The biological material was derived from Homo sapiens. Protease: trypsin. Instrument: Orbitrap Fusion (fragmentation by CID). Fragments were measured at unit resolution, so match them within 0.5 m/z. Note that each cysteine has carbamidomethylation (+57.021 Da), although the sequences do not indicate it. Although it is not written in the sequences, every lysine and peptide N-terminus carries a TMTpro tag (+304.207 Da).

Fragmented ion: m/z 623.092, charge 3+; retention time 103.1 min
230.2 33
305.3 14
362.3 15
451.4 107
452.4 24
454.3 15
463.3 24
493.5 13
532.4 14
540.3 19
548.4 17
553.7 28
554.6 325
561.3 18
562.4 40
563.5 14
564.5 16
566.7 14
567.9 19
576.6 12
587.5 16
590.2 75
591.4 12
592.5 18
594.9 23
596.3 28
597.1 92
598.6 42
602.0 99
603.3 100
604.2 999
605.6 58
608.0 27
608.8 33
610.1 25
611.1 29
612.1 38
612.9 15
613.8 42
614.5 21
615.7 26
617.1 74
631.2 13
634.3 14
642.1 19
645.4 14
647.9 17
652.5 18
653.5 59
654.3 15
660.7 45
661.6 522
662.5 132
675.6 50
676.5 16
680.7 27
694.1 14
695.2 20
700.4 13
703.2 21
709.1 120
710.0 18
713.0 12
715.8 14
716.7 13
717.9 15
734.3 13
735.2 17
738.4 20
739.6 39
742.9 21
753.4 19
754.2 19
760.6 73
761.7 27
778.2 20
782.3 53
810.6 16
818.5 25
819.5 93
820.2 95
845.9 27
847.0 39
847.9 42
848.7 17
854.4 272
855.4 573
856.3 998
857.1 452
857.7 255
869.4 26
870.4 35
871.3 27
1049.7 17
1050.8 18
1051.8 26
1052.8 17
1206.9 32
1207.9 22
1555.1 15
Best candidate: GTVIKVPLK
Est. probability: 99%
Modifications: only the fixed ones
Theoretical neutral mass: 1866.2488 Da
Intensity explained: 37%
Bonds covered: 6 of 8
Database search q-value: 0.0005
Protein match: Unconventional myosin-VI (MYO6, Q9UM54)
Observed mass: 1866.254 Da
Order taken from the database: G1-T2, P7-L8
Peak assignments: b6++ (604.2), y3 (661.6), b5++ (554.6), y3 iso1 (662.5), b8++ (709.1), y1 (451.4), y5++ (597.1), y4 (760.6), y6++ (653.5), b4 (675.6), b3 (562.4), b6 (1206.9), y4 iso1 (761.7), y1 iso1 (452.4), b2 (463.3), b6 iso1 (1207.9), y7++ (703.2), b4 iso1 (676.5), b3 iso1 (563.5)